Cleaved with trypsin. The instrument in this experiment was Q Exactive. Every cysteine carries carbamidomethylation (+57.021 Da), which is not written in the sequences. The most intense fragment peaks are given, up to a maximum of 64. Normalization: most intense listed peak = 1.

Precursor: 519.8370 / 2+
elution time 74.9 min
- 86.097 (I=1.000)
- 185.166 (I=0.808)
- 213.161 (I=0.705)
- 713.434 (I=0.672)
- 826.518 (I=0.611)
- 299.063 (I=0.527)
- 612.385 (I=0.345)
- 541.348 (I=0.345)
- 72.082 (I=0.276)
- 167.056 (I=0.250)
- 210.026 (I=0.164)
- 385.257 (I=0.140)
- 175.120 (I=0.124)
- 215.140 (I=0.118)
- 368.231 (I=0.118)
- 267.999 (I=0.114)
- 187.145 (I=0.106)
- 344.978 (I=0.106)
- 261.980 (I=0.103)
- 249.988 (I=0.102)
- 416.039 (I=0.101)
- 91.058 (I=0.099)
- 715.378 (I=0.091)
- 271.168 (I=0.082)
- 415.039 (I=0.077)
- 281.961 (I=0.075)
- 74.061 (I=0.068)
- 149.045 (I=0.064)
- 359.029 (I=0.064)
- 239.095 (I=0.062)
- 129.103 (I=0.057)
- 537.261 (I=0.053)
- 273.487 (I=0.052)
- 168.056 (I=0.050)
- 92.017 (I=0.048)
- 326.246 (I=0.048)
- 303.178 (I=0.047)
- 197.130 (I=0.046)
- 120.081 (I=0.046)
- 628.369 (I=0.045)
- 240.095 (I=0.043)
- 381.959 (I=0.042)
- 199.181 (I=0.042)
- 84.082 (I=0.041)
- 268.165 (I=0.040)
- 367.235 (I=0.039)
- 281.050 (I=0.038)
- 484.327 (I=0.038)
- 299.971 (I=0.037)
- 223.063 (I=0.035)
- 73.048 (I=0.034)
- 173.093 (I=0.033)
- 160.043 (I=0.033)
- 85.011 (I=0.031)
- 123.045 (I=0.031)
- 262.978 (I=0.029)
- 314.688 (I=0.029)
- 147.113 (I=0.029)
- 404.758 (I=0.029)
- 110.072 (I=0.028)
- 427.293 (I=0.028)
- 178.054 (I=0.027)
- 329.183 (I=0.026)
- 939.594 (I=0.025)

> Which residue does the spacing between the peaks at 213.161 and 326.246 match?
The gap equals 113.085 and corresponds to leucine or isoleucine (L/I), which has a residue mass of 113.084.

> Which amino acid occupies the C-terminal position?
Residue: arginine (R).

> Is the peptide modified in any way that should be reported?
No modification to report.

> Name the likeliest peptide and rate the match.
#1 VIITAGVPLR, firm

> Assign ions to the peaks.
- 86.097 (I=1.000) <imm L/I>
- 185.166 (I=0.808) <a2>
- 213.161 (I=0.705) <b2>
- 713.434 (I=0.672) <y7>
- 826.518 (I=0.611) <y8>
- 299.063 (I=0.527) <?>
- 612.385 (I=0.345) <y6>
- 541.348 (I=0.345) <y5>
- 72.082 (I=0.276) <imm V>
- 167.056 (I=0.250) <?>
- 210.026 (I=0.164) <?>
- 385.257 (I=0.140) <y3>
- 175.120 (I=0.124) <y1>
- 215.140 (I=0.118) <int IT>
- 368.231 (I=0.118) <y3-NH3>
- 267.999 (I=0.114) <?>
- 187.145 (I=0.106) <int IT-CO>
- 344.978 (I=0.106) <?>
- 261.980 (I=0.103) <?>
- 249.988 (I=0.102) <?>
- 416.039 (I=0.101) <?>
- 91.058 (I=0.099) <?>
- 715.378 (I=0.091) <?>
- 271.168 (I=0.082) <?>
- 415.039 (I=0.077) <?>
- 281.961 (I=0.075) <?>
- 74.061 (I=0.068) <imm T>
- 149.045 (I=0.064) <?>
- 359.029 (I=0.064) <?>
- 239.095 (I=0.062) <?>
- 129.103 (I=0.057) <?>
- 537.261 (I=0.053) <?>
- 273.487 (I=0.052) <?>
- 168.056 (I=0.050) <?>
- 92.017 (I=0.048) <?>
- 326.246 (I=0.048) <b3>
- 303.178 (I=0.047) <?>
- 197.130 (I=0.046) <int VP>
- 120.081 (I=0.046) <?>
- 628.369 (I=0.045) <?>
- 240.095 (I=0.043) <?>
- 381.959 (I=0.042) <?>
- 199.181 (I=0.042) <?>
- 84.082 (I=0.041) <?>
- 268.165 (I=0.040) <?>
- 367.235 (I=0.039) <int GVPL>
- 281.050 (I=0.038) <?>
- 484.327 (I=0.038) <y4>
- 299.971 (I=0.037) <?>
- 223.063 (I=0.035) <?>
- 73.048 (I=0.034) <?>
- 173.093 (I=0.033) <int TA>
- 160.043 (I=0.033) <?>
- 85.011 (I=0.031) <?>
- 123.045 (I=0.031) <?>
- 262.978 (I=0.029) <?>
- 314.688 (I=0.029) <?>
- 147.113 (I=0.029) <?>
- 404.758 (I=0.029) <y8-H2O 2+>
- 110.072 (I=0.028) <?>
- 427.293 (I=0.028) <b4>
- 178.054 (I=0.027) <?>
- 329.183 (I=0.026) <int TAGV>
- 939.594 (I=0.025) <?>